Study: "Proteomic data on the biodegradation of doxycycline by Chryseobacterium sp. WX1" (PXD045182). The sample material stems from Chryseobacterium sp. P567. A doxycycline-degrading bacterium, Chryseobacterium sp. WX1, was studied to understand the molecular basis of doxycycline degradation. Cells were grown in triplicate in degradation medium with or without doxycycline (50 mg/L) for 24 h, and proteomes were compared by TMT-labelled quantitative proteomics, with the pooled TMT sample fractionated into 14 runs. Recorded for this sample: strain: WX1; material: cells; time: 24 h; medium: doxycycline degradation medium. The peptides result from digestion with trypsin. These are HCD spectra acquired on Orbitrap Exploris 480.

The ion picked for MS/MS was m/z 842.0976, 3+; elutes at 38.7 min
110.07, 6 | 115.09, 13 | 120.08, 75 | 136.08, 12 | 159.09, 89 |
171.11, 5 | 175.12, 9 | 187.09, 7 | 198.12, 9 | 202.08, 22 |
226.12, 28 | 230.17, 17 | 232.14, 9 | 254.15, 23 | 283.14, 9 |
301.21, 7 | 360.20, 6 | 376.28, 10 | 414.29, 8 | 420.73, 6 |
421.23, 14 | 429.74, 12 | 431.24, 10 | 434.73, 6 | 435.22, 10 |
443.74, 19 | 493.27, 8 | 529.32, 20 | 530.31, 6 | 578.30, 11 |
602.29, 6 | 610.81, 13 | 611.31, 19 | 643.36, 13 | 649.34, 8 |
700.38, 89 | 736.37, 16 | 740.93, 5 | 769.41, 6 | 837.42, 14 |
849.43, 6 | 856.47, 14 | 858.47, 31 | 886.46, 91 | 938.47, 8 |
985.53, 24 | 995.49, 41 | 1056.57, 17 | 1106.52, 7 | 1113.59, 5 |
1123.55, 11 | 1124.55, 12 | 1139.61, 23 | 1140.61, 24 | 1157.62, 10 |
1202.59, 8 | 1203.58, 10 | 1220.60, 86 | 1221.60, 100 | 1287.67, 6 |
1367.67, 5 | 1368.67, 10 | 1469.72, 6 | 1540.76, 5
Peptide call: [+229.1629]-ALDNGWVATFPQGTTSAFAQGR (prob. 0.99)
Modifications: a TMT 6/10/11-plex tag on the N-terminus
Molecular formula: C110[13C]4H171N30[15N]O34
Calculated mass: 2523.2709 Da
Precursor error: +0.0 ppm
Intensity explained: 81%
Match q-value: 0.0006
Precursor neutral mass: 2523.271 Da
Marked peaks:
110.07, 6 "?" | 115.09, 13 "?" | 120.08, 75 "immonium F" | 136.08, 12 "?" | 159.09, 89 "immonium W" |
171.11, 5 "int. VA" | 175.12, 9 "y1" | 187.09, 7 "?" | 198.12, 9 "int. PQ-CO" | 202.08, 22 "?" |
226.12, 28 "int. PQ" | 230.17, 17 "cleaved tag" | 232.14, 9 "y2" | 254.15, 23 "?" | 283.14, 9 "int. PQG" |
301.21, 7 "b1" | 360.20, 6 "y3" | 376.28, 10 "?" | 414.29, 8 "b2" | 420.73, 6 "?" |
421.23, 14 "?" | 429.74, 12 "?" | 431.24, 10 "y4" | 434.73, 6 "?" | 435.22, 10 "?" |
443.74, 19 "?" | 493.27, 8 "?" | 529.32, 20 "b3" | 530.31, 6 "?" | 578.30, 11 "y5" |
602.29, 6 "y12-NH3^2" | 610.81, 13 "y12^2" | 611.31, 19 "y12^2+i" | 643.36, 13 "b4" | 649.34, 8 "y6" |
700.38, 89 "b5" | 736.37, 16 "y7" | 740.93, 5 "?" | 769.41, 6 "?" | 837.42, 14 "y8" |
849.43, 6 "?" | 856.47, 14 "?" | 858.47, 31 "a6" | 886.46, 91 "b6" | 938.47, 8 "y9" |
985.53, 24 "b7" | 995.49, 41 "y10" | 1056.57, 17 "b8" | 1106.52, 7 "y11-NH3" | 1113.59, 5 "?" |
1123.55, 11 "y11" | 1124.55, 12 "y11+i" | 1139.61, 23 "b9-H2O" | 1140.61, 24 "b9-H2O+i" | 1157.62, 10 "b9" |
1202.59, 8 "y12-H2O" | 1203.58, 10 "y12-NH3" | 1220.60, 86 "y12" | 1221.60, 100 "y12+i" | 1287.67, 6 "?" |
1367.67, 5 "y13" | 1368.67, 10 "?" | 1469.72, 6 "?" | 1540.76, 5 "?"